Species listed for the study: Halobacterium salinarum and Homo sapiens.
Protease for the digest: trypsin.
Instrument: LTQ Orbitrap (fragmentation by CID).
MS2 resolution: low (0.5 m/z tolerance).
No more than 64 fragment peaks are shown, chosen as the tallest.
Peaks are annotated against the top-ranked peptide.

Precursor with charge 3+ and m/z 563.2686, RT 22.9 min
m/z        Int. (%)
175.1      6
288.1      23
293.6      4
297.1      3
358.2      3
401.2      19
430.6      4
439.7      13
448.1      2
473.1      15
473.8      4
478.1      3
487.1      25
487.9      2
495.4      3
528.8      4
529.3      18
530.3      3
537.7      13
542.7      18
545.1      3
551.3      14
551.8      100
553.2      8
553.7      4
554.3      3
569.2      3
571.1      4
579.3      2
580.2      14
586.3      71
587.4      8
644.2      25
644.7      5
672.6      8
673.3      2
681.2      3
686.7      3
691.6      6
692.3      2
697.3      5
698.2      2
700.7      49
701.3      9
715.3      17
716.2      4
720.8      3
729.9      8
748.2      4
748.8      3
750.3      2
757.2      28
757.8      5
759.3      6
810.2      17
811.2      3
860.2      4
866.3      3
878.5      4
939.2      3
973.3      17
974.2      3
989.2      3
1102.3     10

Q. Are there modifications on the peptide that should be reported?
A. No, none to report.

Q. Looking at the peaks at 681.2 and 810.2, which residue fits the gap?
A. The difference is 129.0, which corresponds to glutamate (E), residue mass 129.0.

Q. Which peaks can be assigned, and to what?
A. y1 = 175.1; y2 = 288.1; y3 = 401.2; y4 = 529.3; y5 = 586.3; y5^2+ = 293.6; y6 = 715.3; y6^2+ = 358.2; y7 = 878.5; y7^2+ = 439.7; y12^2+ = 759.3; b6 = 681.2; b7 = 810.2; b8 = 973.3; b8^2+ = 487.1; b9 = 1102.3; b9^2+ = 551.8; b10^2+ = 580.2; b11^2+ = 644.2; b12^2+ = 700.7; b13^2+ = 757.2; y6-H2O = 697.3; b9-H2O^2+ = 542.7; y4 13C = 530.3; y5 13C = 587.4; y6-H2O 13C = 698.2; y6 13C = 716.2; b7 13C = 811.2; b8 13C = 974.2

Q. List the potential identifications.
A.
1. GIEHDEEYEGQLLR, probability 0.99

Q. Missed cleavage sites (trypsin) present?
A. Missed sites: 0.

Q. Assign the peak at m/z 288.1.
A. That peak, m/z 288.1, is y2: the last 2 residues (LR), charge 1+.

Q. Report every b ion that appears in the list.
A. b6, b7, b8, b9, b10, b11, b12 and b13.

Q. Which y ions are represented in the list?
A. y1, y2, y3, y4, y5, y6, y7 and y12.